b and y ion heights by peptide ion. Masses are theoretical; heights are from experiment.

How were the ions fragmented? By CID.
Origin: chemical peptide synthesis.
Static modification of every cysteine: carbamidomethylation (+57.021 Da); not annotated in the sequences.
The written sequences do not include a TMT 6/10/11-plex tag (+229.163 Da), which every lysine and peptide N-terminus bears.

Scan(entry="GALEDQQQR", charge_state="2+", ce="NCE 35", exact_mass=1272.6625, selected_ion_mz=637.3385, peak_list=[(287.192,4.0,"b1"),(358.229,9.0,"b2"),(431.236,2.0,"y3"),(471.313,12.0,"b3"),(559.295,98.0,"y4"),(600.355,23.0,"b4"),(674.322,15.0,"y5"),(715.382,100.0,"b5"),(803.364,4.0,"y6"),(843.441,8.0,"b6"),(916.448,5.0,"y7"),(971.500,9.0,"b7"),(987.485,3.0,"y8"),(1099.558,8.0,"b8")])

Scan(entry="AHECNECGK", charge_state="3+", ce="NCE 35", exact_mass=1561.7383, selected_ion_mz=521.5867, peak_list=[(219.637,1.0,"b2^2"),(284.158,4.0,"b3^2"),(297.168,6.0,"y3^2"),(301.207,2.0,"b1"),(361.689,1.0,"y4^2"),(364.173,14.0,"b4^2"),(376.276,14.0,"y1"),(418.710,4.0,"y5^2"),(421.195,39.0,"b5^2"),(433.297,59.0,"y2"),(438.266,17.0,"b2"),(485.716,100.0,"b6^2"),(498.726,15.0,"y6^2"),(563.247,5.0,"y7^2"),(565.731,31.0,"b7^2"),(567.309,15.0,"b3"),(593.328,64.0,"y3"),(594.242,14.0,"b8^2"),(722.370,13.0,"y4"),(727.339,7.0,"b4"),(836.413,7.0,"y5"),(841.382,5.0,"b5"),(970.425,4.0,"b6"),(996.444,1.0,"y6")])

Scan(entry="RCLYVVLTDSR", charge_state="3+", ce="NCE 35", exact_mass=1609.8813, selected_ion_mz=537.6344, peak_list=[(175.119,1.0,"y1"),(262.151,44.0,"y2"),(411.728,2.0,"b4^2"),(461.263,5.0,"b5^2"),(478.226,2.0,"y4"),(510.797,9.0,"b6^2"),(567.339,4.0,"b7^2"),(591.310,3.0,"y5"),(617.863,3.0,"b8^2"),(675.376,100.0,"b9^2"),(690.378,2.0,"y6"),(718.892,1.0,"b10^2"),(921.518,1.0,"b5")])